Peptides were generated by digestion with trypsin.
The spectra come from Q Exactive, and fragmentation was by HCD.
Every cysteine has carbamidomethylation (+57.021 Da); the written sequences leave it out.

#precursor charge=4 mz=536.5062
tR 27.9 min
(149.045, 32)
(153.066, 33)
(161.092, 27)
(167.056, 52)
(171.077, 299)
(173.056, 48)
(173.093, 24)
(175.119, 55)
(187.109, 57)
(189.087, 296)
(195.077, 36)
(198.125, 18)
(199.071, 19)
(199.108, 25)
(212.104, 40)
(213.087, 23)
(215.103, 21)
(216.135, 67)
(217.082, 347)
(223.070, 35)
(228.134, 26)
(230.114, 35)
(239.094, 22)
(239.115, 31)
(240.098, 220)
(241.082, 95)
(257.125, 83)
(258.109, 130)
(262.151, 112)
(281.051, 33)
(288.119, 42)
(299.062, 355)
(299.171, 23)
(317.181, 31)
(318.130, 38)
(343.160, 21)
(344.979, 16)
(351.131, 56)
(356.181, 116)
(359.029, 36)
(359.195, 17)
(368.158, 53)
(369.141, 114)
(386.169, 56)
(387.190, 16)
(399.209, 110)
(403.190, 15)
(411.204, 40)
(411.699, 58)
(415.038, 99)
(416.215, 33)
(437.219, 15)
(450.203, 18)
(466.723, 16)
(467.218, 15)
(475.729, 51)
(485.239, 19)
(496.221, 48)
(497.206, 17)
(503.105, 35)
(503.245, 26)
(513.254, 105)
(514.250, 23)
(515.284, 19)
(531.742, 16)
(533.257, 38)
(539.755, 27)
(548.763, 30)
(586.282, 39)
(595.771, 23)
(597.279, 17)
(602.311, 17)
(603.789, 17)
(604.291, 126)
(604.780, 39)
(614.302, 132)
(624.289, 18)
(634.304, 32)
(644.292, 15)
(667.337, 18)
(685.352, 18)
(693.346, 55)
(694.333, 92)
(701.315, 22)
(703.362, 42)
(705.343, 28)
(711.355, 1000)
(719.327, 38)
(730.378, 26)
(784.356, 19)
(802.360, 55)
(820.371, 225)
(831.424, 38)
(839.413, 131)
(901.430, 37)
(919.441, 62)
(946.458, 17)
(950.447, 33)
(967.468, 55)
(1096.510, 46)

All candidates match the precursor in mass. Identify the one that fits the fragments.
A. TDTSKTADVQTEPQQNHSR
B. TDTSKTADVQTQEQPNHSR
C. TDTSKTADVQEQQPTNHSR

TDTSKTADVQEQQPTNHSR, labeled C. The counts of b and y ions that match are 14 for A, 14 for B and 18 for C.

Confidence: near certain, 99%
Ion assignments:
* 711.355 = y6+
* 217.082 = b2+
* 189.087 = a2+
* 820.371 = b8+
* 240.098 = internal QE-H2O
* 614.302 = y5+
* 839.413 = y7+
* 258.109 = internal QE
* 356.181 = y6++
* 262.151 = y2+
* 399.209 = y3+
* 513.254 = y4+
* 694.333 = y6-NH3+
* 257.125 = internal QQ
* 216.135 = internal SK
* 919.441 = b9+
* 411.699 = y7-NH3++
* 187.109 = internal DV-CO
* 386.169 = internal QEQ
* 693.346 = y6-H2O+
* 175.119 = y1+
* 802.360 = b8-H2O+
* 967.468 = y8+
* 368.158 = internal QEQ-H2O
* 475.729 = y8-NH3++
* 496.221 = y4-NH3+
* 1096.510 = y9+
* 288.119 = internal TAD
* 411.204 = y7-H2O++
* 533.257 = b5+
* 318.130 = b3+
* 901.430 = b9-H2O+
* 230.114 = internal QE-CO
* 950.447 = y8-NH3+
* 416.215 = internal KTAD
* 634.304 = b6+
* 317.181 = internal TSK
* 548.763 = y9++
* 705.343 = b7+
* 539.755 = y9-H2O++
* 228.134 = internal VQ
* 199.108 = internal PT
* 173.093 = internal TA
* 299.171 = internal TSK-H2O
* 343.160 = internal DVQ
* 215.103 = internal DV
* 485.239 = internal VQEQ
* 199.071 = b2-H2O+
* 198.125 = internal SK-H2O
* 597.279 = y5-NH3+
* 603.789 = y10-H2O++
* 387.190 = internal TADV
* 644.292 = b12-NH3++